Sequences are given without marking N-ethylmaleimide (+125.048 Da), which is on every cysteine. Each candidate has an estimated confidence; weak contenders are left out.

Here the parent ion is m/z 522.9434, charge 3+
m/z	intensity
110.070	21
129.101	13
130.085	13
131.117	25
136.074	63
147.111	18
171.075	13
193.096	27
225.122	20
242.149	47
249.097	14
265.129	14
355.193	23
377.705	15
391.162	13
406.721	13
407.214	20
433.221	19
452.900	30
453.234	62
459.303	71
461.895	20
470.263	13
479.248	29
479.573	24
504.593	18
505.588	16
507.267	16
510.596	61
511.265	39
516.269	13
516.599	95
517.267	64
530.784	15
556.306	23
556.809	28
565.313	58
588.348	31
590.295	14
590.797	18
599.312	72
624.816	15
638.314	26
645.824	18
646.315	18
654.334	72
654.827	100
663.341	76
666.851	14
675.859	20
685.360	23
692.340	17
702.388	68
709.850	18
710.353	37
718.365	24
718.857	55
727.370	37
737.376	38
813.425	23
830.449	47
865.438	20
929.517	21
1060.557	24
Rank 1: LQQHMVQNEGVRK, confident
Molecular formula: C65H111N23O20S; Theoretical neutral mass: 1565.8096 Da; Precursor error: -0.8 ppm; Intensity explained: 55%; Bond coverage: 10 of 12; Taxon: Rhodotorula toruloides; Stretches of unproven order: G10-R12
Fragment annotation:
- 110.070: imm H
- 129.101: y1-H2O
- 130.085: y1-NH3
- 147.111: y1
- 225.122: b2-NH3
- 242.149: b2
- 406.721: y7-H2O^2
- 407.214: y7-NH3^2
- 433.221: b7^2
- 459.303: y4
- 507.267: b4
- 517.267: parent-NH3^3
- 530.784: y9^2
- 588.348: y5
- 590.797: y10-NH3^2
- 599.312: y10^2
- 638.314: b5
- 654.334: y11-H2O^2
- 654.827: y11-NH3^2
- 663.341: y11^2
- 685.360: y6-NH3
- 702.388: y6
- 718.365: y12-H2O^2
- 718.857: y12-NH3^2
- 727.370: y12^2
- 737.376: b6
- 813.425: y7-NH3
- 830.449: y7
- 865.438: b7
- 929.517: y8
- 1060.557: y9

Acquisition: The study covers Yarrowia lipolytica and Rhodotorula toruloides. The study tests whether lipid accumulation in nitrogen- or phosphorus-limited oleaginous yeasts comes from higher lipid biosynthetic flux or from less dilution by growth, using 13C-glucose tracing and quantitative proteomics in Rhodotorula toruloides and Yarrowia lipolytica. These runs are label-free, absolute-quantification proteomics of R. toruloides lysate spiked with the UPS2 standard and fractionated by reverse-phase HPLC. The sample: strain: IFO0880; material: cells; method: label-free data-dependent acquisition, Orbitrap Fusion Lumos. The digest was prepared with trypsin. Fragmentation | HCD.